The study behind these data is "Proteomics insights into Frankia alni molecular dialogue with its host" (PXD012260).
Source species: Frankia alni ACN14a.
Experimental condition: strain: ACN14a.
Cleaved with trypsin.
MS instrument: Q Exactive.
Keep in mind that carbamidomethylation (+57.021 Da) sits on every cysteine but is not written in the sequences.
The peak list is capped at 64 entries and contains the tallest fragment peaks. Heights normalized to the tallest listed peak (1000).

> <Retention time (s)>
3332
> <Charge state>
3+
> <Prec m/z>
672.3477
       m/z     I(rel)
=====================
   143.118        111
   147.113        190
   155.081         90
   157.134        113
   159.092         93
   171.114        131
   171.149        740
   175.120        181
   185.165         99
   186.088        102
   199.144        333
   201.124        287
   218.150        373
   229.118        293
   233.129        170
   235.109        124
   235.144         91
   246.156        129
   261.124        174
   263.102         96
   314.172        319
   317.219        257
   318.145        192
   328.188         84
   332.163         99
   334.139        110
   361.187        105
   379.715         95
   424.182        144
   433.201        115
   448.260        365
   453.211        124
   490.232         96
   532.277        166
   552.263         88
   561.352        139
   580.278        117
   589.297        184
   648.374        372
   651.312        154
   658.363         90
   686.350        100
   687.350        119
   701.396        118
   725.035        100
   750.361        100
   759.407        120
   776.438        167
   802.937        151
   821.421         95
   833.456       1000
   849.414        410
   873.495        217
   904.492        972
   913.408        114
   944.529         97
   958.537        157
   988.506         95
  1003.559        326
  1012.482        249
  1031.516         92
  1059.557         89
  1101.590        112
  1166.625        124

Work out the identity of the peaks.
143.12 int(VA-CO) | 147.11 y1 | 155.08 int(GP) | 171.11 int(VA) | 171.15 a2 | 186.09 int(GQ) | 199.14 b2 | 201.12 y2-NH3 | 218.15 y2 | 233.13 int(PY-CO) | 235.11 int(DF-CO) | 261.12 int(PY) | 263.10 int(DF) | 314.17 b3 | 317.22 y3 | 318.15 int(GPY) | 332.16 int(SIM) | 334.14 int(DFA) | 379.72 y7-H2O++ | 448.26 y4 | 532.28 b5 | 589.30 b6 | 648.37 y6 | 651.31 int(PYYVAG) | 686.35 b7 | 759.41 y7-NH3 | 776.44 y7 | 821.42 a8 | 833.46 y8 | 849.41 b8 | 904.49 y9 | 1003.56 y10 | 1012.48 b9 | 1166.63 y11

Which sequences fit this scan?
VVDFAGPYYVAGQSIMVAK
ID confidence: 99%

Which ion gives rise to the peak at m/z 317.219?
Ion y3 is the peak at m/z 317.219: the last 3 residues (VAK), charge 1+.

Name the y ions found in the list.
y1, y2, y3, y4, y6, y7, y8, y9, y10 and y11.

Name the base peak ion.
The peak at m/z 833.456 comes from y8, that is, the last 8 residues (GQSIMVAK), charge 1+.

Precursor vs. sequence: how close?
The calculated m/z comes out at 672.3484, for an error of -1.0 ppm.